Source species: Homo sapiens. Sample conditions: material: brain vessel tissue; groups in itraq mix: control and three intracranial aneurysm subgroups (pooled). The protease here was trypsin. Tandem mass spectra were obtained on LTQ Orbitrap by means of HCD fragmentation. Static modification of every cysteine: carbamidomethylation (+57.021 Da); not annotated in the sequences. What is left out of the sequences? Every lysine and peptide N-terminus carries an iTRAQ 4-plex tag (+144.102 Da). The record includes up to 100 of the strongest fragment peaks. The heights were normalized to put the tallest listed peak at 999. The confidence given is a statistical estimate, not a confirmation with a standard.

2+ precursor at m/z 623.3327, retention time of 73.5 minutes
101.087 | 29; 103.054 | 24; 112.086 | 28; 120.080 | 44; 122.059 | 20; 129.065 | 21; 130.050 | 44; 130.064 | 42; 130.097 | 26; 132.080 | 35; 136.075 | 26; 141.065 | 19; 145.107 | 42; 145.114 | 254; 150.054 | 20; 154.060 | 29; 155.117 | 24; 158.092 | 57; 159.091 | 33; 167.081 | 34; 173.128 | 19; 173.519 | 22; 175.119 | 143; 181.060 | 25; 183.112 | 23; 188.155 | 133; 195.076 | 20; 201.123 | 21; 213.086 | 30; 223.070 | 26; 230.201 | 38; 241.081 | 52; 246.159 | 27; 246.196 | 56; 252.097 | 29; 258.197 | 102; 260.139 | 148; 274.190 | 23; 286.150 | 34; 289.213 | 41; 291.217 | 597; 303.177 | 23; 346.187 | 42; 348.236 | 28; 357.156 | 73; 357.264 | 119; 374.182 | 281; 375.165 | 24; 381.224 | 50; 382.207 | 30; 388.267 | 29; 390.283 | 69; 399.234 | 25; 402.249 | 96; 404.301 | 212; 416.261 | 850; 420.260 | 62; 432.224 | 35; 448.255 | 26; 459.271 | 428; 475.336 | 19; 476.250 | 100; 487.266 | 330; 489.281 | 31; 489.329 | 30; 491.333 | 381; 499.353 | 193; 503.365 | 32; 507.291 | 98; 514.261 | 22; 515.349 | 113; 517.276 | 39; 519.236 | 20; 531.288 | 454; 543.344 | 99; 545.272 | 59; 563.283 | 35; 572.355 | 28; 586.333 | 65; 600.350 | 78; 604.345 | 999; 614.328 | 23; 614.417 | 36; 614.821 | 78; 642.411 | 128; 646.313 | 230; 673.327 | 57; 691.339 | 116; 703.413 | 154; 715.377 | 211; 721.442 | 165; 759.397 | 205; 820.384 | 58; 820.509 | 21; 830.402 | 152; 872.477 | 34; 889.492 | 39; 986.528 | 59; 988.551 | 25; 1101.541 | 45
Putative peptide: DNLLDDLQR [firm, 99%]
Molecular formula: C49[13C]3H88N15[15N]O19; Theoretical neutral mass: 1244.6483 Da; Share of listed intensity explained: 41%; Bonds covered: 8 of 8; Organism: Homo sapiens; Precursor neutral mass: 1244.651 Da; Residues the ladder does not order: none
Fragment assignments: 112.086: imm. R-NH3, 145.107: intact tag, 158.092: y1-NH3, 175.119: y1, 260.139: b1, 286.150: y2-NH3, 303.177: y2, 346.187: a2, 357.156: b2-NH3, 374.182: b2, 399.234: y3-NH3, 416.261: y3, 459.271: a3, 487.266: b3, 514.261: y4-NH3, 531.288: y4, 572.355: a4, 600.350: b4, 614.328: prec-H2O(2+), 614.821: prec-NH3(2+), 646.313: y5, 715.377: b5, 759.397: y6, 830.402: b6, 872.477: y7, 986.528: y8